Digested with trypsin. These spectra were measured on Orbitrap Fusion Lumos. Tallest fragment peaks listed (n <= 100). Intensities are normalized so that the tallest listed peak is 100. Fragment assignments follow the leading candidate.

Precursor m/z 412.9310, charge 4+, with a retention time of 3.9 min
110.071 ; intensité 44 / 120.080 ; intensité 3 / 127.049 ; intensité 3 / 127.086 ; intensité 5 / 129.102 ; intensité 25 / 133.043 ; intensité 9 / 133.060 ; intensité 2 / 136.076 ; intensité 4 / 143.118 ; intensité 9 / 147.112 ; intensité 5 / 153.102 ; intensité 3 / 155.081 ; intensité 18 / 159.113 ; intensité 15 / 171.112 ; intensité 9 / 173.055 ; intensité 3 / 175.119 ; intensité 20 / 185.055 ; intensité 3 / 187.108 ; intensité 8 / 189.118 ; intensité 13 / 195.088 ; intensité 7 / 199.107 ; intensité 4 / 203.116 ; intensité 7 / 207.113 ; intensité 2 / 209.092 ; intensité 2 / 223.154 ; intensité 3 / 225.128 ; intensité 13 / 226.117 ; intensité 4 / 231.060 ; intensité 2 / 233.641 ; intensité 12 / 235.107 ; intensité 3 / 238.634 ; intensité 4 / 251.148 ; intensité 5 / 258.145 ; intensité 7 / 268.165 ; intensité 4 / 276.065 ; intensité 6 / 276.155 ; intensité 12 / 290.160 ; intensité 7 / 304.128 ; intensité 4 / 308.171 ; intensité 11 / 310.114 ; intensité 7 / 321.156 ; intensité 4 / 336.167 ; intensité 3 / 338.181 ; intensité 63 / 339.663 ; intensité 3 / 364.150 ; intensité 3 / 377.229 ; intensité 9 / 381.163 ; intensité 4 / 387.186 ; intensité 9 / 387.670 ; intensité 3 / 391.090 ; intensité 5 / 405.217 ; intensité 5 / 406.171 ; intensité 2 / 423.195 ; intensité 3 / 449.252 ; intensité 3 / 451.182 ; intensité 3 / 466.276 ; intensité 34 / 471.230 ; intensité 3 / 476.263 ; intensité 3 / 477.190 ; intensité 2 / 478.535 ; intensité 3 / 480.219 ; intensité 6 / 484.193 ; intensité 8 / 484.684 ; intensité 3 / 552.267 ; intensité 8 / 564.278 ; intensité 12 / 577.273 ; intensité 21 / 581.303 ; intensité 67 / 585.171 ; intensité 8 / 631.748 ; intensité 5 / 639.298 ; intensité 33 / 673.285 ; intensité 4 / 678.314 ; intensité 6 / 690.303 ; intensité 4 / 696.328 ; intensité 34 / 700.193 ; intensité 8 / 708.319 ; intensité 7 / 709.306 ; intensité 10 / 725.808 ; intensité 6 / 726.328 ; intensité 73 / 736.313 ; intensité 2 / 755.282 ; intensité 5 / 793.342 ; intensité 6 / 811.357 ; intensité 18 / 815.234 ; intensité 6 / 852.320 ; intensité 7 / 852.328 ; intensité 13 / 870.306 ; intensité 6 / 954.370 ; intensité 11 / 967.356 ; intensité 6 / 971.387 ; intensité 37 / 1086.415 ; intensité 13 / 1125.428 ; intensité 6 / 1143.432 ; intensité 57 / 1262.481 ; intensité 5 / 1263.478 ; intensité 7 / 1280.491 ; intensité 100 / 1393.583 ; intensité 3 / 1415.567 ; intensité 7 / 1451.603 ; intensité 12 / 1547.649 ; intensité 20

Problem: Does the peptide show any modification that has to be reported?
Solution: Yes, the peptide is modified: carbamidomethylation on C8.

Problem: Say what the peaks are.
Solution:
* 110.071 = immonium H
* 127.086 = PG-CO internal
* 133.043 = immonium C(cam)
* 136.076 = immonium Y
* 155.081 = PG internal
* 171.112 = a2
* 173.055 = GD internal
* 175.119 = y1
* 195.088 = HG internal
* 199.107 = b2
* 223.154 = LH-CO internal
* 225.128 = y3-NH3²⁺
* 231.060 = DD internal
* 233.641 = y3²⁺
* 251.148 = LH internal
* 268.165 = PGL internal
* 276.065 = DC[Carbamidomethyl] internal
* 308.171 = GLH internal
* 310.114 = HGD internal
* 321.156 = y2-NH3
* 338.181 = y2
* 339.663 = b7²⁺
* 387.670 = y13⁴⁺
* 391.090 = DC[Carbamidomethyl]D internal
* 423.195 = LHGD internal
* 449.252 = y3-NH3
* 466.276 = y3
* 477.190 = b9²⁺
* 564.278 = y4-NH3
* 577.273 = PGLHGD internal
* 581.303 = y4
* 631.748 = y10-H2O²⁺
* 678.314 = b7
* 696.328 = y5
* 725.808 = y12²⁺
* 793.342 = y6-H2O
* 811.357 = y6
* 971.387 = y7
* 1086.415 = y8
* 1125.428 = y9-H2O
* 1143.432 = y9
* 1262.481 = y10-H2O
* 1263.478 = y10-H2O+i
* 1280.491 = y10
* 1393.583 = y11
* 1547.649 = y13

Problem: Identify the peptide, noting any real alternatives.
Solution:
#1 TPGLHGDC[Carbamidomethyl]DDDKYR (prob. 99%)